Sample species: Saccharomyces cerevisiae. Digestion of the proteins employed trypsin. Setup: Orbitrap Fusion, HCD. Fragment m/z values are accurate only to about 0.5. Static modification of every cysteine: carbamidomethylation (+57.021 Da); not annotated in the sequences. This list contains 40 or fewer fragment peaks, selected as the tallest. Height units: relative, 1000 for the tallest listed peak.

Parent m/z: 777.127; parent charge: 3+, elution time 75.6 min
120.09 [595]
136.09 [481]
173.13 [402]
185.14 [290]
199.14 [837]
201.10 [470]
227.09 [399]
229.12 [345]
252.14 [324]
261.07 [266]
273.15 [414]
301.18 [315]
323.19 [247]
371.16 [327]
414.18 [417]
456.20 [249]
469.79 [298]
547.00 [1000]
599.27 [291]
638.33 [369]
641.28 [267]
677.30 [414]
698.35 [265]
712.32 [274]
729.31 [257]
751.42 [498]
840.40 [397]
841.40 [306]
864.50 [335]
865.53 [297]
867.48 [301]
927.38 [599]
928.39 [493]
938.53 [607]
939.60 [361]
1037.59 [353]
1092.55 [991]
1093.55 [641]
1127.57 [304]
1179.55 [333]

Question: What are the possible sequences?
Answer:
* IISGLGVGGIAVLSPMLISEVAPK[+8.0142], 95%

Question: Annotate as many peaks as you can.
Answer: a2 at 199.14; b2 at 227.09; y2 at 252.14; y3 at 323.19; b4 at 371.16; a5 at 456.20; b11++ at 469.79; y10++ at 547.00; y6 at 638.33; y7 at 751.42; y8 at 864.50; b10 at 867.48; b11 at 938.53; b11 13C at 939.60; b12 at 1037.59; y10 at 1092.55; y10 13C at 1093.55; y11 at 1179.55

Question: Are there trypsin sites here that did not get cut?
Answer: There are none.

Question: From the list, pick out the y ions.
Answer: y2, y3, y6, y7, y8, y10 and y11.

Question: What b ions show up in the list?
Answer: b2, b4, b10, b11 and b12.